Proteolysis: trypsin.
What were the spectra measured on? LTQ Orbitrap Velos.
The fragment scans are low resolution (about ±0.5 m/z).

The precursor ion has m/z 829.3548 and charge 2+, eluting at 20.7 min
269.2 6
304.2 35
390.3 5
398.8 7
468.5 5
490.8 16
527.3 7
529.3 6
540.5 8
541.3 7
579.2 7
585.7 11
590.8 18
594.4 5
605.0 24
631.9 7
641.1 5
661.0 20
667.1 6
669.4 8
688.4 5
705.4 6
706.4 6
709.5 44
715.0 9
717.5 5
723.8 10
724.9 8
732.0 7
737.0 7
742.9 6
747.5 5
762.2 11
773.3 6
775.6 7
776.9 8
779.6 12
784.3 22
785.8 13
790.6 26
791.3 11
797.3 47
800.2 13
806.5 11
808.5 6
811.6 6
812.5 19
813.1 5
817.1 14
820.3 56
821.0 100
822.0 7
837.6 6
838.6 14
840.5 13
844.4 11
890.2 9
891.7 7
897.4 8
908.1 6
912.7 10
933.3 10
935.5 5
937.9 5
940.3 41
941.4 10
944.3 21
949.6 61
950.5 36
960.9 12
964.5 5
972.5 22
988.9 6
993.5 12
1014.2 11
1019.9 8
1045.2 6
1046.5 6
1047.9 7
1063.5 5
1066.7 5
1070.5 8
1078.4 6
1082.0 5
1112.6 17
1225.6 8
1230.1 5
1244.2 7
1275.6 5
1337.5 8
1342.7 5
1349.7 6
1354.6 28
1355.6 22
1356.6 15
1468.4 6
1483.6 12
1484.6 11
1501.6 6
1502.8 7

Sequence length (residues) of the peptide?
Residue count: 12.

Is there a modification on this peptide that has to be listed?
Yes, specifically carbamidomethylation on C1 and carbamidomethylation on C2.

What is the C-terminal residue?
R = arginine.

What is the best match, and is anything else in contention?
#1 C[+57.0215]C[+57.0215]EEVRDYIEER (confident, 99%)

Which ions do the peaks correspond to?
y(2) at 304.2; y(5) at 709.5; y(7)^2 at 490.8; y(8)^2 at 540.5; b(4) at 579.2; b(7) at 949.6; b(8) at 1112.6; b(9) at 1225.6; b(10) at 1354.6; b(11) at 1483.6; y(4)-NH3 at 529.3; y(6)-H2O or a(6) at 806.5; b(10)-NH3 or y(10) at 1337.5; parent-H2O^2 at 820.3; b(7) M+1 at 950.5; b(10) M+1 at 1355.6; b(11) M+1 at 1484.6

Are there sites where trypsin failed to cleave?
Missed after R6; count 1.